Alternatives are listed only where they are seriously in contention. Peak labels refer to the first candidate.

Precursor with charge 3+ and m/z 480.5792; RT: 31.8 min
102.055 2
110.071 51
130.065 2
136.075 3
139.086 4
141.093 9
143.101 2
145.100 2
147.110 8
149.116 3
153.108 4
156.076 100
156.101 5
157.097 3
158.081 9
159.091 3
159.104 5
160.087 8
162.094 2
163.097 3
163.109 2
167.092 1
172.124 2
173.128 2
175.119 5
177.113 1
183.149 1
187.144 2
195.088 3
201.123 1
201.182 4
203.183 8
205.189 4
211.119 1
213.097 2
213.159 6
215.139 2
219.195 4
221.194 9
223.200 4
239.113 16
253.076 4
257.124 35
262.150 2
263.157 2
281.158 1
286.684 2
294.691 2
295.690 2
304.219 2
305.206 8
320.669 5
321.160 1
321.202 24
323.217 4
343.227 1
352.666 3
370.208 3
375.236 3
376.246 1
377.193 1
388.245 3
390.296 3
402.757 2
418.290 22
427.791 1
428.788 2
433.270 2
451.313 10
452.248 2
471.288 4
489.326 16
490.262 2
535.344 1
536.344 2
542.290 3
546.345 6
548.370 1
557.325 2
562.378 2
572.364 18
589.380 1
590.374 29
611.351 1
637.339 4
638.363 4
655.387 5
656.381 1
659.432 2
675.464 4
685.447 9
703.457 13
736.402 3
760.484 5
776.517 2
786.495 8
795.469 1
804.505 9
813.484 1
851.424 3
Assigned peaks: 175.119 = y1 | 375.236 = y3 | 490.262 = y4 | 637.339 = y5 | 736.402 = y6 | 851.424 = y7 | 452.248 = b1 | 352.666 = b3^2 | 110.071 = imm(H)
Putative peptide: [iTRAQ8plex]-M[Oxidation]HDVFDSIR (confidence 90%)
Modifications: an iTRAQ 8-plex tag on the N-terminus and oxidation on M1; Theoretical neutral mass: 1438.7182 Da; Mass error: -1.7 ppm; Species: Penaeus vannamei; Observed mass: 1438.716 Da

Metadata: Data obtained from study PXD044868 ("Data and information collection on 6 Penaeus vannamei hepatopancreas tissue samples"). The sample analysed here came from Penaeus vannamei. The proteins had been digested by trypsin. The spectra were recorded on Q Exactive HF.